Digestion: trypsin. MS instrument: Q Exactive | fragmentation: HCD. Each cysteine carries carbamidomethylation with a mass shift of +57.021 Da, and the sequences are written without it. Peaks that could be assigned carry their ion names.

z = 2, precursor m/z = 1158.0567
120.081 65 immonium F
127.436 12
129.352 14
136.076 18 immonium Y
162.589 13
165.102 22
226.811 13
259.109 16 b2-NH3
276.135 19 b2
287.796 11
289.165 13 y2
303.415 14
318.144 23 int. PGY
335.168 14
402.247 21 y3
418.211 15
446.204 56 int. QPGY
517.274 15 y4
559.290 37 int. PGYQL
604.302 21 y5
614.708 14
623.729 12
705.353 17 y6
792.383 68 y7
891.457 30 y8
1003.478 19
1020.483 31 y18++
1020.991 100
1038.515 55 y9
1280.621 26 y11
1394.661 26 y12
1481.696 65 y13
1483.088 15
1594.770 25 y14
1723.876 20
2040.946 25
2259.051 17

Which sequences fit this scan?
FQPGYQLSNNQFVSTSDINR (prob. 99%)

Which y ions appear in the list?
y2, y3, y4, y5, y6, y7, y8, y9, y11, y12, y13, y14 and y18.

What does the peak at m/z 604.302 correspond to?
Peak m/z 604.302 -> y5: the last 5 residues (SDINR), charge 1+.

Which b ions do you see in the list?
b2.

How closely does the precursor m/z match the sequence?
Theoretical m/z = 1158.0562, thus error = +0.4 ppm.